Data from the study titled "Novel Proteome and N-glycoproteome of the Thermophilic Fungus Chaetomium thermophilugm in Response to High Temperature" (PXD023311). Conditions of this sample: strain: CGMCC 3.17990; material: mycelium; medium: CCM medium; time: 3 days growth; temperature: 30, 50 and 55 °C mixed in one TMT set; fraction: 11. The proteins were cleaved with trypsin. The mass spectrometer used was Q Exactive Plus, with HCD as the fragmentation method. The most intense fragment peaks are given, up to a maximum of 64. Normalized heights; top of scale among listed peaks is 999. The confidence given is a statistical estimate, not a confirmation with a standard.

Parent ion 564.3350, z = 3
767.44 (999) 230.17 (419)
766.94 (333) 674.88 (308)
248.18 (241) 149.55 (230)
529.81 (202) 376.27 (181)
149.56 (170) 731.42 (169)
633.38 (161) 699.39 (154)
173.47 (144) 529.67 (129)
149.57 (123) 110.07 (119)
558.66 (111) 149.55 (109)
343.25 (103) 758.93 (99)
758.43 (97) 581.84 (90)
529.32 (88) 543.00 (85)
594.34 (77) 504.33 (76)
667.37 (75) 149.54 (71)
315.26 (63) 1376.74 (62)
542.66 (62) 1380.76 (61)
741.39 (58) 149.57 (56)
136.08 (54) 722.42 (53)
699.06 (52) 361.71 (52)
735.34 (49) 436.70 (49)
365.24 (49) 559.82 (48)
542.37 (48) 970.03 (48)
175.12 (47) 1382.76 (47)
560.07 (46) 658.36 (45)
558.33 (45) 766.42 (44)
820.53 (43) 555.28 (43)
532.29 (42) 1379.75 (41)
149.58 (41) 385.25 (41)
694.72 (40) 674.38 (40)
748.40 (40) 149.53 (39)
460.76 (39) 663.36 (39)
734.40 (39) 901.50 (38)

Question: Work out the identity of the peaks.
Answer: 376.27 y1 +K(+229.16), 504.33 y2 +Q, 633.38 y3 +E, 748.40 y4 +D, 581.84 y6^2 +GK(+229.16), 674.88 y8^2 +GE, 343.25 b1 +(+229.16)-I, 529.32 b3 +GE, 529.81 b6^2 +GK(+229.16)D, 594.34 b7^2 +E, 658.36 b8^2 +Q, 315.26 a1, 558.33 prec-H2O^3, 558.66 prec-NH3^3, 230.17 cleaved tag

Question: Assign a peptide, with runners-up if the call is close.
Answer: (+229.16)-IGEGK(+229.16)DEQK(+229.16), probability 99%

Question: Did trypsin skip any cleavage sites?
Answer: Cleavage did not occur after K5; the total is 1.

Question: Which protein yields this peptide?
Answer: THIF-type NAD/FAD binding fold domain-containing protein (CTHT_0014830, G0S1U3, Chaetomium thermophilum), residues 467 to 475.